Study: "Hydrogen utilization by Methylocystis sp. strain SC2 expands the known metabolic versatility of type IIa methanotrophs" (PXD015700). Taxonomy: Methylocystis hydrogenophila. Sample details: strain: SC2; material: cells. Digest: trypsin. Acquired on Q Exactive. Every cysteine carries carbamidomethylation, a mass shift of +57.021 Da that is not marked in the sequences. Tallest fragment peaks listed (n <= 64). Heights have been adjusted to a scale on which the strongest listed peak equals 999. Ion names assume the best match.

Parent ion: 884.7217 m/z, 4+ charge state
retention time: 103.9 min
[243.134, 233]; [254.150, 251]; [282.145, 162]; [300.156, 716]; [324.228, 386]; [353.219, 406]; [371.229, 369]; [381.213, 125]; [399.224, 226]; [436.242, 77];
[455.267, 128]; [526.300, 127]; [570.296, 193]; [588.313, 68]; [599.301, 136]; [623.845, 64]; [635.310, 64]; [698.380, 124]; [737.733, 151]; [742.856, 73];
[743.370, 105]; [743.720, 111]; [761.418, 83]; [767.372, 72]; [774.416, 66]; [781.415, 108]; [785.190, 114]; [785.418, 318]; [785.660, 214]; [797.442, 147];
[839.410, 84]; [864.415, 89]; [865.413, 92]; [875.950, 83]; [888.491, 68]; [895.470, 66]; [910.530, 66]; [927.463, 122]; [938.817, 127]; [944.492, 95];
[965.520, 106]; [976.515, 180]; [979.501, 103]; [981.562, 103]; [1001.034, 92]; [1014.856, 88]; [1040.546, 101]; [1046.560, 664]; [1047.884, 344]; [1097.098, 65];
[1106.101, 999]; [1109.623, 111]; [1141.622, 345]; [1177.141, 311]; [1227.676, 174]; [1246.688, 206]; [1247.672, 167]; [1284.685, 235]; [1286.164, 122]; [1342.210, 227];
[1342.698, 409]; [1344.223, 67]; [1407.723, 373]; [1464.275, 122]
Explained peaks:
- 436.242: y4
- 599.301: y5 +Y
- 698.380: y6 +V
- 797.442: y7 +V
- 910.530: y8 +I
- 981.562: y9 +A
- 1109.623: y11 +GA
- 1246.688: y12 +H
- 623.845: y12(2+)
- 944.492: y17(2+)
- 1001.034: y18(2+) +L
- 1106.101: y20(2+) +PI
- 737.733: y20(3+)
- 1141.622: y21(2+) +A
- 761.418: y21(3+)
- 1177.141: y22(2+) +A
- 1227.676: y23(2+) +T
- 1284.685: y24(2+) +N
- 1342.210: y25(2+) +D
- 1407.723: y26(2+) +M
- 938.817: y26(3+)
- 1464.275: y27(2+) +I
- 976.515: y27(3+)
- 1046.560: y29(3+) +PL
- 243.134: b2 +EL
- 300.156: b3 +G
- 399.224: b4 +V
- 1097.098: y20-H2O(2+)
- 282.145: b3-H2O
- 381.213: b4-H2O
- 371.229: a4
- 254.150: internal GVP
- 324.228: internal PLI
- 353.219: internal AAPI
- 455.267: internal PLIM
- 570.296: internal PLIMD
Top candidate: ELGVPLIMDNTAAPILCRPIDHGAAIVVYSTTK [0.99]
Modifications: only the fixed ones
Chemical formula: C157H259N41O47S2
Explained intensity: 70%
Bond coverage: 21 of 32
Observed mass: 3534.858 Da